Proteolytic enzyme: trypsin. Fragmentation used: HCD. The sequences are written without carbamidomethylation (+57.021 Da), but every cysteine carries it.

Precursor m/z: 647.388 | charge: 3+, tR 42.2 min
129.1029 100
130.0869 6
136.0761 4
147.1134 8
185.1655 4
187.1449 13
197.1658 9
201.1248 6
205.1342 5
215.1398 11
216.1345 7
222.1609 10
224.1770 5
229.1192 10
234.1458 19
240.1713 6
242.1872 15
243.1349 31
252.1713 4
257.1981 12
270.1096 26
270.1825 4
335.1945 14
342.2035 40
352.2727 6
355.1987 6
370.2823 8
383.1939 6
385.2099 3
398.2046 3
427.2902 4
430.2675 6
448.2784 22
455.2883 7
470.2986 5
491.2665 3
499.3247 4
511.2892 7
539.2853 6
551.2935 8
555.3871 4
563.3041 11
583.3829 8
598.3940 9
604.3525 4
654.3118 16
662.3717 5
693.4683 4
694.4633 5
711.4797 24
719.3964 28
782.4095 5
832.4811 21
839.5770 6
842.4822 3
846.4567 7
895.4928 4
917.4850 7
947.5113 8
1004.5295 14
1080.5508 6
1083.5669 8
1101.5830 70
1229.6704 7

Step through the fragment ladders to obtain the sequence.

At charge 3+, a precursor m/z of 647.388 gives a neutral mass of 1939.142 Da.

y series (read from the C-terminus; start 19.018, water plus a proton):
y1 147.1134: +128.0956 = K
y2 234.1458: +87.0324 = S
y3 335.1945: +101.0487 = T
y4 448.2784: +113.0839 = L/I
y5 563.3041: +115.0257 = D
y6 662.3717: +99.0676 = V
y7 719.3964: +57.0247 = G
y8 832.4811: +113.0847 = L/I
y9 947.5113: +115.0302 = D
y10 1004.5295: +57.0182 = G
y11 1101.5830: +97.0535 = P
y12 1229.6704: +128.0874 = K
Going from the last y ion to the whole peptide (MH+): 710.48 = a gap that this step does not resolve

b series from the N-terminal end, starting value H+ (1.007):
b2 257.1981: +256.1908 = possibly K + K
b3 370.2823: +113.0842 = L/I
b4 499.3247: +129.0424 = E
b5 598.3940: +99.0693 = V
b6 711.4797: +113.0857 = L/I
b7 839.5770: +128.0973 = K

The steps fix <256.1908>LEVLKPGDLGVDLTSK, where a mass stands for residues that they leave open. Leu and Ile weigh the same, so both are written L.

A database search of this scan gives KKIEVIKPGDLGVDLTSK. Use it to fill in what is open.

256.1908: KK, 256.190 by calculation
Whole peptide: calculated 1939.135 Da, measured 1939.142.

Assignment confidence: 99%
Peak assignments: 129.1029 b2++ | 130.0869 y1-NH3 | 147.1134 y1 | 187.1449 internal-LT-CO | 201.1248 internal-EV-CO | 215.1398 internal-LT | 216.1345 y2-H2O | 229.1192 internal-EV | 234.1458 y2 | 240.1713 b2-NH3 | 242.1872 internal-KI | 243.1349 internal-IE | 257.1981 b2 | 270.1096 internal-PGD | 270.1825 internal-LGV | 335.1945 y3 | 342.2035 internal-IEV | 352.2727 b3-H2O | 370.2823 b3 | 383.1939 internal-PGDL | 385.2099 internal-DLGV | 398.2046 internal-KPGD | 430.2675 y4-H2O | 448.2784 y4 | 455.2883 internal-IEVI | 470.2986 internal-KIEV | 499.3247 b4 | 539.2853 internal-PGDLGV | 551.2935 y11++ | 563.3041 y5 | 598.3940 b5 | 662.3717 y6 | 693.4683 b6-H2O | 711.4797 b6 | 719.3964 y7 | 832.4811 y8 | 839.5770 b7 | 842.4822 y16++ | 947.5113 y9 | 1004.5295 y10 | 1083.5669 y11-H2O | 1101.5830 y11 | 1229.6704 y12